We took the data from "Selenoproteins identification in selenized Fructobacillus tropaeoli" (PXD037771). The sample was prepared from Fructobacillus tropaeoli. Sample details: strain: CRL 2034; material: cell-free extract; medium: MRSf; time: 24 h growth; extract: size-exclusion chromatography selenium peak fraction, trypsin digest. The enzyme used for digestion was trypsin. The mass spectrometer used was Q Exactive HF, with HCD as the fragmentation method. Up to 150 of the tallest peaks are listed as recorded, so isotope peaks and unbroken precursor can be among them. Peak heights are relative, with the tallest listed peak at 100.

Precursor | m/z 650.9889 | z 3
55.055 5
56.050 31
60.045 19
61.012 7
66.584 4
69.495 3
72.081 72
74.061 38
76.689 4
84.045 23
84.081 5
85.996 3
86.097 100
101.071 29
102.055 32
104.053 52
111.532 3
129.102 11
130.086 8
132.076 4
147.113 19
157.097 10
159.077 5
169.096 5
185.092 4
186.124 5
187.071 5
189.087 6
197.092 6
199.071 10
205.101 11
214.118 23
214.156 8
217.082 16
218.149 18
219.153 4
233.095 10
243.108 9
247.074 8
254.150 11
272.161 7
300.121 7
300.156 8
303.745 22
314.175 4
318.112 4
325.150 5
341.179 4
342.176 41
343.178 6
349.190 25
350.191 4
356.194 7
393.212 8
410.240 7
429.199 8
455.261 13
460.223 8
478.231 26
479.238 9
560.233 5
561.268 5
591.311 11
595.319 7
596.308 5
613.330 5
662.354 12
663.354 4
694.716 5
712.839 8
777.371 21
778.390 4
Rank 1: VNQIGTLSETMDAIEMAK
Estimated probability: 99%
Molecular formula: C81H139N21O30S2 | Error: +0.5 ppm | Share of listed intensity explained: 82% | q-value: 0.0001 | Observed mass: 1949.945 Da | Stretches of unproven order: V1-N2, G5-T6, L7-M11
Explained peaks:
- 60.045: immonium S
- 72.081: immonium V
- 74.061: y1^2+
- 84.045: immonium E-H2O
- 84.081: immonium K-NH3
- 86.097: immonium L/I
- 101.071: immonium Q
- 102.055: immonium E
- 104.053: immonium M
- 129.102: y1-H2O
- 130.086: y1-NH3
- 147.113: y1
- 159.077: internal GT
- 186.124: a2
- 187.071: internal DA
- 189.087: internal SE-CO
- 197.092: b2-NH3
- 199.071: internal SE-H2O
- 205.101: internal TM-CO
- 214.118: b2
- 217.082: internal SE
- 218.149: y2
- 219.153: y2 isotope
- 233.095: internal TM
- 243.108: internal NQ
- 247.074: internal MD
- 254.150: internal IGT-H2O
- 272.161: internal IGT
- 300.156: internal DAI
- 318.112: internal MDA
- 325.150: b3-NH3
- 342.176: b3
- 343.178: b3 isotope
- 349.190: y3
- 350.191: y3 isotope
- 356.194: internal NQI
- 429.199: internal DAIE
- 455.261: b4
- 460.223: y4-H2O
- 478.231: y4
- 479.238: y4 isotope
- 591.311: y5
- 595.319: b6-H2O
- 596.308: b6-NH3
- 613.330: b6
- 662.354: y6
- 663.354: y6 isotope
- 777.371: y7